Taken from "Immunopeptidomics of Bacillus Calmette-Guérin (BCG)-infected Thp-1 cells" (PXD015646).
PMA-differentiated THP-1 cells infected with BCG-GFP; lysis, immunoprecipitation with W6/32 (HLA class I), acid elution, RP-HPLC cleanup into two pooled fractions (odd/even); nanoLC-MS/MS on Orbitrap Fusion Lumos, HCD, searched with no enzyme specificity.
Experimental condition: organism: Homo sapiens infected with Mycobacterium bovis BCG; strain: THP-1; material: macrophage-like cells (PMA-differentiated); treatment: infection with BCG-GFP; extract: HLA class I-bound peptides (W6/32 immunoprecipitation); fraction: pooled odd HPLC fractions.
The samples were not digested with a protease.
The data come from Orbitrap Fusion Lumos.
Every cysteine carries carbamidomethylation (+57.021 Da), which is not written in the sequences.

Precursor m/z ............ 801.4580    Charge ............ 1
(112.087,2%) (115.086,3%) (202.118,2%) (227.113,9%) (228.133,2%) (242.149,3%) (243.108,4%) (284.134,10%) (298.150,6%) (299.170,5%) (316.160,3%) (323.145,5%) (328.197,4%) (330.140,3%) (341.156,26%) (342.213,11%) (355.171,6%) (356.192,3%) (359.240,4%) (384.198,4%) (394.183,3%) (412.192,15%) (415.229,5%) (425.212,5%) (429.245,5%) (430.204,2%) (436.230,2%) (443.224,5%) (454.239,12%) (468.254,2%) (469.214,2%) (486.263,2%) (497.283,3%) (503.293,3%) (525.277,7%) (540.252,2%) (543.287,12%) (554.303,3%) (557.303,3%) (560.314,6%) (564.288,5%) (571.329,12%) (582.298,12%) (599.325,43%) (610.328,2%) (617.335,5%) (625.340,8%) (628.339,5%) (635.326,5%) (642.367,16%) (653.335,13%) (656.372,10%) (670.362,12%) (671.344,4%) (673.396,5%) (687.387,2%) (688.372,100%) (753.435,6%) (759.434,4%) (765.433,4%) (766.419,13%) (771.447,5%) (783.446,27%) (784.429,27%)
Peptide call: GALGGSRAL
Reliability: 98%
Competing matches: none close
Mods: none; Chemical formula: C33H60N12O11; Monoisotopic mass: 800.4505 Da; Error: +0.3 ppm; Source protein: Forkhead box protein O3 (FOXO3, O43524); Residues: 542-550; Observed mass: 800.451 Da
Fragment matches: R-NH3 immonium (112.087); int. LGG (228.133); b3 (242.149); b4 (299.170); a5 (328.197); b5 (356.192); y3 (359.240); a6 (415.229); b6-H2O (425.212); y4-NH3 (429.245); b6 (443.224); y5-NH3 (486.263); y5 (503.293); y6-NH3 (543.287); y6 (560.314); a7 (571.329); b7-NH3 (582.298); b7 (599.325); a8 (642.367); b8-NH3 (653.335); y7-NH3 (656.372); b8 (670.362); y7 (673.396); precursor-H2O (783.446); precursor-NH3 (784.429)